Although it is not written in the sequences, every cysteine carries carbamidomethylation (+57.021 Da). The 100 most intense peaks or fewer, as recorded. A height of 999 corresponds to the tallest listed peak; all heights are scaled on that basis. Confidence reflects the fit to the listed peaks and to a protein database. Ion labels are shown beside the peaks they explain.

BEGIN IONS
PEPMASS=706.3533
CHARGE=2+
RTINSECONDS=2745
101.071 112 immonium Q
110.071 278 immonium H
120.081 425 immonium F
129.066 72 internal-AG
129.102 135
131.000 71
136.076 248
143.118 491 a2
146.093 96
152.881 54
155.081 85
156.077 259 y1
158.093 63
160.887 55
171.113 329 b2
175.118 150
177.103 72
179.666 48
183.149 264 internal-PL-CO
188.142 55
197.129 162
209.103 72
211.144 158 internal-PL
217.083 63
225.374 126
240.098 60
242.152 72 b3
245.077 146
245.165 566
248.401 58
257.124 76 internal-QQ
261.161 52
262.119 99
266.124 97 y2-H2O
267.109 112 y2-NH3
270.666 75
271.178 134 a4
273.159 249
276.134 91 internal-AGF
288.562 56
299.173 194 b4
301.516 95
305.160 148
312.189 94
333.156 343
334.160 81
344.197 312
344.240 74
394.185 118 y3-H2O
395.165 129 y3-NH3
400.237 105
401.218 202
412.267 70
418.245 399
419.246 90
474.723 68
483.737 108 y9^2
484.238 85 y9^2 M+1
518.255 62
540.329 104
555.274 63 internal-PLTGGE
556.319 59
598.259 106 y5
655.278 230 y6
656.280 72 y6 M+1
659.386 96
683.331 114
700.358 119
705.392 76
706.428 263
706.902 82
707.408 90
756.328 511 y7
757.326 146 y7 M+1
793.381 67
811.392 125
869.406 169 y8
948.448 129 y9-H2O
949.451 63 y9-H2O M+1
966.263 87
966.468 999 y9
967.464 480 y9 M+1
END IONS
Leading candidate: GIAGFPLTGGEQQH, 0.99
Modifications: none
Elemental formula: C62H94N18O20
Calculated monoisotopic mass: 1410.6892 Da
Precursor mass error: +2.0 ppm
Backbone bonds with an ion: 9 of 13
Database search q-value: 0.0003
Residues whose order the peaks leave open: G1-I2, G10-Q13

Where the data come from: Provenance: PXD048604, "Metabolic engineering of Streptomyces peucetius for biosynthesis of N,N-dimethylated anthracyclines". In terms of species, the sample is from Streptomyces peucetius subsp. caesius. Proteins were cut into peptides with trypsin. The spectra come from Q Exactive HF, and fragmentation was by HCD.